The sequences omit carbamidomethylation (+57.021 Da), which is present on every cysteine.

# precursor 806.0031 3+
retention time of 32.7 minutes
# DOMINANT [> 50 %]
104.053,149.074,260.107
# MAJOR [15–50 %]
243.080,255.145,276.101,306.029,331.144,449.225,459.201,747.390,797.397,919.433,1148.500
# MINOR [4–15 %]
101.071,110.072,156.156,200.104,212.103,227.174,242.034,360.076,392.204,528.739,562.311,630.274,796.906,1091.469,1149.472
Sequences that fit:
1. MQAQMQM[Oxidation]QM[Oxidation]QGGDGDGGALGHHV (about even, 40%)
2. MQAQM[Oxidation]QM[Oxidation]QMQGGDGDGGALGHHV (less likely, 30%)
3. MQAQM[Oxidation]QMQM[Oxidation]QGGDGDGGALGHHV (less likely, 25%)
From protein: Septin-2 (SEPTIN2, Q15019); Residues: 339-361; Neutral mass: 2414.987 Da
Ion assignments (top candidate): [(260.107, "b(2)"), (104.053, "imm. M"), (449.225, "y(4)"), (919.433, "y(10)"), (1148.500, "y(13)"), (255.145, "y(2)"), (747.390, "y(8)"), (243.080, "b(2)-NH3"), (331.144, "b(3)"), (459.201, "b(4)"), (276.101, "int QM[Oxidation]"), (392.204, "y(3)"), (562.311, "y(5)"), (1091.469, "y(12)"), (200.104, "int QA"), (110.072, "imm. H"), (630.274, "y(14)-NH3 2+"), (101.071, "imm. Q")]

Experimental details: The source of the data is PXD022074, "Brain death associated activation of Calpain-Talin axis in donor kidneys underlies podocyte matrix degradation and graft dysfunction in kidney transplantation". Taxon: Homo sapiens. Recorded for this sample: run type: fraction series; material: kidney cortex biopsy, pooled; fraction: gel slice 15. Protease for the digest: trypsin. MS used: Q Exactive HF.